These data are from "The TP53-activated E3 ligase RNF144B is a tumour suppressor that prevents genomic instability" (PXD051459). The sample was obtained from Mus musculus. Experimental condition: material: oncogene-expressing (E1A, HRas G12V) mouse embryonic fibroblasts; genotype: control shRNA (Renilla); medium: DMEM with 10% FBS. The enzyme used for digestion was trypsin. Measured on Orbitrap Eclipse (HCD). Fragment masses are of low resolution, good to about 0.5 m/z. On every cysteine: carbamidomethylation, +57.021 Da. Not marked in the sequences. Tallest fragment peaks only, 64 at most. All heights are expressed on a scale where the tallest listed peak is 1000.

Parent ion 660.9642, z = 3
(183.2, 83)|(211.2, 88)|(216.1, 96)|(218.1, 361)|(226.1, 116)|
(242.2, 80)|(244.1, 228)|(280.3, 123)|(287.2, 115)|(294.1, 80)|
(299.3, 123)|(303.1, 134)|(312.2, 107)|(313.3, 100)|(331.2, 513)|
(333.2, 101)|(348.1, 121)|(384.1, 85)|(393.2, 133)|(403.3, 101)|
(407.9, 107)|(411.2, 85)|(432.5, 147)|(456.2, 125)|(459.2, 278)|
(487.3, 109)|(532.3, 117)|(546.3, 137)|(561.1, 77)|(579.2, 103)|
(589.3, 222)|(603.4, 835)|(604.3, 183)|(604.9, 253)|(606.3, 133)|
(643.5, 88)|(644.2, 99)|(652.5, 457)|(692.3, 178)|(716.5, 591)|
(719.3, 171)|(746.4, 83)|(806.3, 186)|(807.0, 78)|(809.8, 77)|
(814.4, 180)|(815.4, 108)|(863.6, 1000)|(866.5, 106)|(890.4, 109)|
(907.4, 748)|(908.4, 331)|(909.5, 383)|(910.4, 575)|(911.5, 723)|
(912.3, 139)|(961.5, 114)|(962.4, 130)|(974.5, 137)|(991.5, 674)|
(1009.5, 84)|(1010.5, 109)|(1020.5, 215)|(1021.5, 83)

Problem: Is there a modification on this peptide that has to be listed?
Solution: No, nothing to report.

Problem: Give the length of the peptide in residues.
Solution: Its length is 16 residues.

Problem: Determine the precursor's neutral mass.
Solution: 1979.871 Da; that is (m/z − 1.00728) times 3.

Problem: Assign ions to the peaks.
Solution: 403.3 [y3 +EVR] | 692.3 [y5 +CE] | 806.3 [y6 +N] | 907.4 [y7 +T] | 1020.5 [y8 +I] | 589.3 [b5] | 814.4 [b7 +PQ] | 961.5 [b8 +F] | 890.4 [y7-NH3] | 561.1 [a5] | 532.3 [b4 or y4] | 716.5 [b12-H2O^2+ or y12-H2O^2+] | 815.4 [b7 isotope] | 908.4 [y7 isotope] | 1021.5 [y8 isotope]

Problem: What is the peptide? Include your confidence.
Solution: WEESGPQFITNCEEVR
Posterior probability: 0.99
Alternative assignments: n/a

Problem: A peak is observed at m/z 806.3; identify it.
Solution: m/z 806.3, ion y6, the last 6 residues (NCEEVR), charge 1+.

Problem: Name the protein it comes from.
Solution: Mitotic spindle assembly checkpoint protein MAD2A (Mad2l1, Q9Z1B5), residues 167 to 182.

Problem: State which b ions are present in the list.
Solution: b5, b7 and b8.

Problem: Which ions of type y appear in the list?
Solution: y3, y5, y6, y7 and y8.